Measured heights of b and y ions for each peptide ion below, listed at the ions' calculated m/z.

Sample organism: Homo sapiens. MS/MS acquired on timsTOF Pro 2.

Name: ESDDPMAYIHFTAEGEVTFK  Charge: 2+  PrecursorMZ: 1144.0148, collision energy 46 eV
1378.700(75) "y12";1265.616(19) "y11";1022.414(54) "b9";746.266(39) "b7";680.361(78) "y6";395.229(100) "y3"

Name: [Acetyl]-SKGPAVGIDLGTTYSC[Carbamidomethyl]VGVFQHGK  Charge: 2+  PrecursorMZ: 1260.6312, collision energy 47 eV
1382.652(59) "y12";1118.541(29) "y10";980.541(68) "b10";867.457(100) "b9";616.320(68) "y5";582.325(29) "b6";
483.256(79) "b5"

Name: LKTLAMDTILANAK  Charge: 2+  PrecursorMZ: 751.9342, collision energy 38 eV
1356.755(14) "b13";1171.676(54) "b11";1160.634(27) "y11";1047.550(100) "y10";976.513(14) "y9";516.314(59) "y5";
343.234(71) "b3";332.193(12) "y3"

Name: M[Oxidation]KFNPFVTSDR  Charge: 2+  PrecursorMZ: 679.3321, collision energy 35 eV
1210.621(17) "y10";1082.526(68) "y9";935.458(41) "y8";821.415(67) "y7";724.362(15) "y6";634.302(7) "b5";
577.294(53) "y5";537.249(42) "b4";478.226(73) "y4";423.206(64) "b3";377.178(8) "y3";276.138(100) "b2"

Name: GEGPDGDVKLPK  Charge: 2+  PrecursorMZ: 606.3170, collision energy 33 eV
1025.563(15) "y10";968.541(81) "y9";968.468(44) "b10";871.488(100) "y8";855.384(44) "b9";756.461(41) "y7";
727.289(15) "b8";628.221(41) "b7";485.345(56) "y4";357.250(14) "y3";244.166(15) "y2"

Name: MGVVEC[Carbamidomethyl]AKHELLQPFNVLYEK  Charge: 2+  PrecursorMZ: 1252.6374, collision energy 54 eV
1629.864(54) "y13";1495.740(69) "b13";1137.594(56) "y9";1009.535(21) "y8";439.219(100) "y3"

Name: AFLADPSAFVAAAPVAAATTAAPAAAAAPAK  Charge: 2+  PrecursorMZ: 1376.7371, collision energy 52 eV
1591.880(63) "y19";1520.843(29) "y18";1253.685(37) "y15";1232.631(36) "b13";1182.648(15) "y14";1161.594(18) "b12";
1090.557(14) "b11";1019.520(14) "b10";1010.563(29) "y12";920.451(74) "b9";838.478(63) "y10";773.383(38) "b8";
767.441(100) "y9";528.314(33) "y6";518.261(15) "b5";386.240(77) "y4";315.203(52) "y3"

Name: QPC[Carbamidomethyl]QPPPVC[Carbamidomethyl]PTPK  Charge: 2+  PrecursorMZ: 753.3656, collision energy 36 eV
1280.613(49) "y11";1262.566(13) "b11";1161.518(9) "b10";1120.582(44) "y10";992.523(100) "y9";895.471(43) "y8";
798.418(26) "y7";701.365(11) "y6";611.261(22) "b5";602.297(82) "y5";514.208(56) "b4";442.266(45) "y4";
386.149(32) "b3";244.166(56) "y2"

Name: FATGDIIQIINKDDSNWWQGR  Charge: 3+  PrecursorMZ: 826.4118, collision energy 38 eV
1518.708(33) "y12";1405.624(41) "y11";1291.581(14) "y10";1163.486(19) "y9";1130.061(49) "y19 2+";1079.537(38) "y18 2+";
1051.027(77) "y17 2+";1048.459(20) "y8";936.971(46) "y15 2+";880.429(85) "y14 2+";846.401(16) "y6";816.417(100) "b15 2+";
816.400(72) "y13 2+";732.358(58) "y5";718.377(17) "b7";703.316(14) "y11 2+";605.293(35) "b6";546.278(97) "y4";
492.209(43) "b5";360.199(96) "y3"

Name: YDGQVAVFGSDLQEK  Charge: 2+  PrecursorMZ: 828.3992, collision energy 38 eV
1377.701(10) "y13";1320.679(18) "y12";1192.621(47) "y11";1139.500(10) "b11";1093.552(58) "y10";1024.473(20) "b10";
1022.515(74) "y9";923.447(100) "y8";880.420(19) "b8";776.378(67) "y7";733.352(47) "b7";719.357(23) "y6";
634.283(42) "b6";632.325(19) "y5";563.246(33) "b5";517.298(39) "y4";464.178(78) "b4";404.214(36) "y3";
336.119(9) "b3";279.098(45) "b2";276.155(15) "y2"

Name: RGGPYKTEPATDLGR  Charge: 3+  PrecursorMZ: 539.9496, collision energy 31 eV
959.479(8) "y9";858.432(34) "y8";729.389(100) "y7";659.362(7) "b6";632.336(54) "y6";531.267(17) "b5";
460.251(14) "y4";445.230(21) "b8 2+";380.709(94) "b7 2+";368.204(19) "b4";365.198(36) "y7 2+";345.224(37) "y3";
271.151(16) "b3"